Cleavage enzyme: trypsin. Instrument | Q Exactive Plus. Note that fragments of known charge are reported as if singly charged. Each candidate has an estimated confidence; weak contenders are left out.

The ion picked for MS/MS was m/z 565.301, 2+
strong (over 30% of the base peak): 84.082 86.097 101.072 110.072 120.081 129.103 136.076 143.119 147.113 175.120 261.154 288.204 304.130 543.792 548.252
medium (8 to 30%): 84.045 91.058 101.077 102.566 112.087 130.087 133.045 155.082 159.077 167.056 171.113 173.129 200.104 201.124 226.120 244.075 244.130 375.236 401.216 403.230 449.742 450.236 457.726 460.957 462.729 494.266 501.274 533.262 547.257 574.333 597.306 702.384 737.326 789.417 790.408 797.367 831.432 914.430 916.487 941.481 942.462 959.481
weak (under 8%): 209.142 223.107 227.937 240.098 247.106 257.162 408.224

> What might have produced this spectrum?
1. VAQEQK[+43.0058]DLR, fairly high

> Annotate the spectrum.
175.120 (y1+) | 288.204 (y2+) | 403.230 (y3+) | 574.333 (y4+) | 702.384 (y5+) | 831.432 (y6+) | 959.481 (y7+) | 171.113 (b2+) | 941.481 (y7-H2O+) | 942.462 (y7-NH3+) | 143.119 (a2+) | 84.045 (imm(E-H2O)) | 86.097 (imm(L/I)) | 101.072 (imm(Q)) | 112.087 (imm(R-NH3))

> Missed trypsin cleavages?
None present.

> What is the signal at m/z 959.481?
At m/z 959.481 the ion is y7+, which denotes the last 7 residues (QEQKDLR), charge 1+.

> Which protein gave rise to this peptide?
Chain length determinant protein (DP202_25850, A0A330GBC6), residues 188 to 196 (shared; other genes: 5).